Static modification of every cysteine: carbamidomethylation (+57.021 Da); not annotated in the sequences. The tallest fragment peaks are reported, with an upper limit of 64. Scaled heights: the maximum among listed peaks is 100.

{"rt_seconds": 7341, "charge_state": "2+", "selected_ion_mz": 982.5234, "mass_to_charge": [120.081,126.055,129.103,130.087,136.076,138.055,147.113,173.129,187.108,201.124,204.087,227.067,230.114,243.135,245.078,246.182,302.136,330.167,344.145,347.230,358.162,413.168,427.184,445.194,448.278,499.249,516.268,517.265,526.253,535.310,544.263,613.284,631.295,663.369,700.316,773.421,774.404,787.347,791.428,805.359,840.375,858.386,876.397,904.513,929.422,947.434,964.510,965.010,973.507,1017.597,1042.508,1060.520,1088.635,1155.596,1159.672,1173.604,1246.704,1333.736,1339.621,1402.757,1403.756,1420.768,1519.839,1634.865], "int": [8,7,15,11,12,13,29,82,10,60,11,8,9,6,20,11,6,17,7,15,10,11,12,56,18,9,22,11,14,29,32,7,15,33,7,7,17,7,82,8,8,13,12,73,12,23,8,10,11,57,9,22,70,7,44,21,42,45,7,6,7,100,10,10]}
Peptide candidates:
  SLEDVSSSAALIQQSTTVK | very high
Modified residues: none
Chemical formula: C82H142N22O33
Error: +10.8 ppm
Backbone bonds with an ion: 17 of 18
Protein match: Large ribosomal subunit protein uL6 (RpL9, Q5UAT1)
Residues: 148-166
Neutral mass: 1963.032 Da
Specificity: one end was not made by the enzyme
Stretches of unproven order: S1-L2
Ion assignments:
129.103	y1-H2O
130.087	y1-NH3
147.113	y1
173.129	a2
187.108	internal VS
201.124	b2
227.067	internal ED-H2O
230.114	internal SAA
243.135	internal LE
245.078	internal ED
246.182	y2
302.136	internal DVS
330.167	b3
344.145	internal EDV
347.230	y3
358.162	internal LED
427.184	b4-H2O
445.194	b4
448.278	y4
516.268	a5
526.253	b5-H2O
535.310	y5
544.263	b5
613.284	b6-H2O
631.295	b6
663.369	y6
700.316	b7-H2O
773.421	y7-H2O
774.404	y7-NH3
787.347	b8-H2O
791.428	y7
805.359	b8
858.386	b9-H2O
876.397	b9
904.513	y8
929.422	b10-H2O
947.434	b10
973.507	prec-H2O++
1017.597	y9
1042.508	b11-H2O
1060.520	b11
1088.635	y10
1155.596	b12-H2O
1159.672	y11
1173.604	b12
1246.704	y12
1333.736	y13
1402.757	y14-H2O
1403.756	y14-H2O iso1
1420.768	y14
1519.839	y15
1634.865	y16

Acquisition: Organism(s): Bombyx mori. Recorded for this sample: extract: HILIC glycopeptide enrichment, trypsin in-solution digest. The peptides result from digestion with trypsin. Acquisition: HCD on Q Exactive HF.